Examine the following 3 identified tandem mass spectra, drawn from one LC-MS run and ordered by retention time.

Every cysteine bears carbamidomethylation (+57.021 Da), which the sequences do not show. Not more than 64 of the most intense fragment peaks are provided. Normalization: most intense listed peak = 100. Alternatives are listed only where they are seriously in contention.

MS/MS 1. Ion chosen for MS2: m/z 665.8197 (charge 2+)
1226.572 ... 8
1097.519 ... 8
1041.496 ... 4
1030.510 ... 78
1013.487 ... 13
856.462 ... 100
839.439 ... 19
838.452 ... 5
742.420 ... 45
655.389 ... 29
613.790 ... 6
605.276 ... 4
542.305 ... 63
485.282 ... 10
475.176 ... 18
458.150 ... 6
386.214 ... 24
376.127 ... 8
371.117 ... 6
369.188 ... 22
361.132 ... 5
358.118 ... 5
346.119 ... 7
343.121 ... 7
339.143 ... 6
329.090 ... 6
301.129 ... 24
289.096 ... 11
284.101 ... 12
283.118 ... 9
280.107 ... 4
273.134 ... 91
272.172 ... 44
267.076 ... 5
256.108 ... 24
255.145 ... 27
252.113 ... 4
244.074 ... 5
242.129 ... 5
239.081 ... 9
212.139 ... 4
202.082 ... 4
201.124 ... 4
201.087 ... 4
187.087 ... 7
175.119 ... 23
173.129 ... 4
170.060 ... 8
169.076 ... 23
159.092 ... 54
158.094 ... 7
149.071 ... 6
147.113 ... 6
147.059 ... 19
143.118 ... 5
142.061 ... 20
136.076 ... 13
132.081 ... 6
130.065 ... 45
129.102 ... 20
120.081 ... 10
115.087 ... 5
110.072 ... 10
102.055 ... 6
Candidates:
#1 [+43.0058]-NWMNSLGVNPR [near certain]
Precursor error: +0.0 ppm
Bonds covered: 8 of 10
Source protein: Plastin-2 (LCP1, P13796)
Residues: 402-412
Fragment annotation:
y1-17 158.09
W immonium 159.09
internal SL-28 173.13
y1 175.12
internal SL 201.12
internal NS 202.08
y2-17 255.15
y2 272.17
y3-17 369.19
y3 386.21
b3-17 458.15
b3 475.18
y4 485.28
y5 542.31
y6 655.39
y7 742.42
y8-18 838.45
y8-17 839.44
y8 856.46

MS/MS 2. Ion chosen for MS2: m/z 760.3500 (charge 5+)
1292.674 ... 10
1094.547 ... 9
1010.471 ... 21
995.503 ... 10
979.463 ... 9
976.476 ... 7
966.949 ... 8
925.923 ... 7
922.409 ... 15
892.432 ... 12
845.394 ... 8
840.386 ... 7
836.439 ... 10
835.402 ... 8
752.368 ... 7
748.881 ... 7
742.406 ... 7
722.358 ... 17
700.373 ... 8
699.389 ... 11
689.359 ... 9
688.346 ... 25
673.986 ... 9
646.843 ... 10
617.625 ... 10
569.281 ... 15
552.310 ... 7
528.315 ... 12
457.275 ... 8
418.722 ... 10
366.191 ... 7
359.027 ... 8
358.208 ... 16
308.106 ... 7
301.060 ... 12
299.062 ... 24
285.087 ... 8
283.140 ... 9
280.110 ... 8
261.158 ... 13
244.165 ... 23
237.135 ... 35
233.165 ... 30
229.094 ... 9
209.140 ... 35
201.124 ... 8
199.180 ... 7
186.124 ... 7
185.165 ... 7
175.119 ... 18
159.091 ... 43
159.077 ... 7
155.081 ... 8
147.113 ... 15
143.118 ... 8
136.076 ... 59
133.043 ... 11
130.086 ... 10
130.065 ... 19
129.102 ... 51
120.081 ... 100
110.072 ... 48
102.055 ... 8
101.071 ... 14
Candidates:
#1 HVFGQPAKADQCYEDVRVSQTTWDSGFCAVNPK [very likely]
Precursor error: -5.9 ppm
Bonds covered: 11 of 32
Source protein: Coronin-1A (CORO1A, P31146)
Residues: 13-45
Fragment annotation:
Q immonium 101.07
E immonium 102.06
H immonium 110.07
F immonium 120.08
y1-18 129.10
y1-17 130.09
C(cam) immonium 133.04
Y immonium 136.08
y1 147.11
W immonium 159.09
a2 209.14
b2 237.14
y2 244.17
internal FC-28 280.11
internal GQP 283.14
internal FC 308.11
y3 358.21
b3-18 366.19
y4 457.28
y5 528.32
b5 569.28
y6 688.35
y7 835.40
y15-18(2+) 840.39
y8 892.43
y9 979.46

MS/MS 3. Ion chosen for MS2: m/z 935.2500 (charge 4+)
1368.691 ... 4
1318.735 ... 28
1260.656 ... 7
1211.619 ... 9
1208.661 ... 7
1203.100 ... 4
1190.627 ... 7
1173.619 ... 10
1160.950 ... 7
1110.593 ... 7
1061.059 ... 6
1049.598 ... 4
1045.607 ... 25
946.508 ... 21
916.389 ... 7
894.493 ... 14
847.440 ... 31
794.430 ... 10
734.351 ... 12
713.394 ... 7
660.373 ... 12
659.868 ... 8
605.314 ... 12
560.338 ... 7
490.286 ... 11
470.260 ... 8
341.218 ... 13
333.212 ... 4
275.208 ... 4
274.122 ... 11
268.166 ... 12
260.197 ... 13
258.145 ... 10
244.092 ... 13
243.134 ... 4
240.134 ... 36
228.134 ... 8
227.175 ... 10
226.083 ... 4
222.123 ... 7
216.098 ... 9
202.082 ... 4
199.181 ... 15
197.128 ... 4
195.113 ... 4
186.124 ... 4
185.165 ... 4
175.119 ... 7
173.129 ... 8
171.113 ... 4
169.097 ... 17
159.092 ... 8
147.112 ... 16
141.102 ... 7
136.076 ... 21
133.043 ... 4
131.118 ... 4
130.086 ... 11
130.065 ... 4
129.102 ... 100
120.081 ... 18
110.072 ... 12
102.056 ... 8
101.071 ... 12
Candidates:
#1 KEPAVLELEGKKWRVENQENVSNLVIEDTELK isolated at M+1 [very likely]
Bonds covered: 10 of 31
Source protein: Adenylyl cyclase-associated protein 1 (CAP1, Q01518)
Residues: 317-348
Fragment annotation:
Q immonium 101.07
E immonium 102.06
y1-18 129.10
y1-17 130.09
y1 147.11
W immonium 159.09
b3-18(2+) 169.10
b2-18 240.13
b2 258.15
y2 260.20
internal PAV 268.17
y4 490.29
y5 605.31
y6 734.35
y7 847.44
y8 946.51
y10 1173.62
y11 1260.66

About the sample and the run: The material is from Homo sapiens. The sample: material: peripheral blood mononuclear cells; treatment: inflammatory stimulation; extract: cytoplasmic protein fraction; method: Q Exactive, shotgun LC-MS/MS. Proteins were cut into peptides with trypsin. Which fragmentation method? HCD.